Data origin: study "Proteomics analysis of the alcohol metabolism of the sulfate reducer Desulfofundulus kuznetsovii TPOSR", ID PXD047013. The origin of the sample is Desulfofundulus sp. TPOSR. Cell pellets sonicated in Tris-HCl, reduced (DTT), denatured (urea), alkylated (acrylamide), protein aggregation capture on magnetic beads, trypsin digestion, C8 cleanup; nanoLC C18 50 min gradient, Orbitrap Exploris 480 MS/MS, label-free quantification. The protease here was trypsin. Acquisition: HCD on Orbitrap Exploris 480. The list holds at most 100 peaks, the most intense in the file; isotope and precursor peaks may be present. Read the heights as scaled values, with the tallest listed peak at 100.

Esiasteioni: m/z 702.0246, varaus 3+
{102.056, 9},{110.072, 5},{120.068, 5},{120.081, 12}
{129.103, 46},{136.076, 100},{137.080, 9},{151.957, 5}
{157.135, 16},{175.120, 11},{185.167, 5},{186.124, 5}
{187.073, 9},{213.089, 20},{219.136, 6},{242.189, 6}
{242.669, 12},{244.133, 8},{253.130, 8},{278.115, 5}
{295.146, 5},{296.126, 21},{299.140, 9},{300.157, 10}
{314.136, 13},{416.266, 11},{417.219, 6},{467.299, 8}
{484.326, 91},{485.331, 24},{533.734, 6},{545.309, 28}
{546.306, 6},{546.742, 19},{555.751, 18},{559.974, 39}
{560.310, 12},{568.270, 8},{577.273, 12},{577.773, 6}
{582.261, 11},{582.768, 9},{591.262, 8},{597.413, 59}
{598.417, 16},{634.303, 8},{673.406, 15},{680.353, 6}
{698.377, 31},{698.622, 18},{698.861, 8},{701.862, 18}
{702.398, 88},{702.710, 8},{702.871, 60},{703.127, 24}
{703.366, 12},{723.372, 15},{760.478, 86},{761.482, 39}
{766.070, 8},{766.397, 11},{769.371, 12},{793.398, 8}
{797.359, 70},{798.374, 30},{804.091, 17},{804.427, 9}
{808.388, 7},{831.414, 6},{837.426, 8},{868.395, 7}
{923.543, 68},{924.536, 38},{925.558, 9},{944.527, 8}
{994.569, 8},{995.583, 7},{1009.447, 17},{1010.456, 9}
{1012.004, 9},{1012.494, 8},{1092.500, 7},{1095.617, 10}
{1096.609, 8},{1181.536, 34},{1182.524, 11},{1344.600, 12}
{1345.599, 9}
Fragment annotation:
imm H 110.07
imm Y 136.08
imm Y iso1 137.08
y1 175.12
int. AD 187.07
int. PD 213.09
y4++ 242.67
int. PDT-H2O 296.13
int. PDT 314.14
int. PVGY 417.22
y4-NH3 467.30
y4 484.33
y4 iso1 485.33
b11-H2O++ 546.74
b11++ 555.75
b6 577.27
b12-H2O++ 582.26
b12-H2O++ iso1 582.77
b12++ 591.26
y5 597.41
y5 iso1 598.42
b7 634.30
y6 760.48
y6 iso1 761.48
a8 769.37
b8 797.36
y7 923.54
y8 994.57
b10 1009.45
b10 iso1 1010.46
b11-H2O 1092.50
y9 1095.62
b12 1181.54
b13 1344.60
b13 iso1 1345.60
Proposed sequence: GADHPVGYPDTAYYLPVIR (prob. 0.99)
Monoisotopic mass: 2103.0425 Da
Precursor mass error: +4.5 ppm
Share of listed intensity explained: 52%
Bond coverage: 10 of 18
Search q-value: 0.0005
Termini: one end was not made by the enzyme
Residues the ladder does not order: G1-V6, P9-D10, P16-I18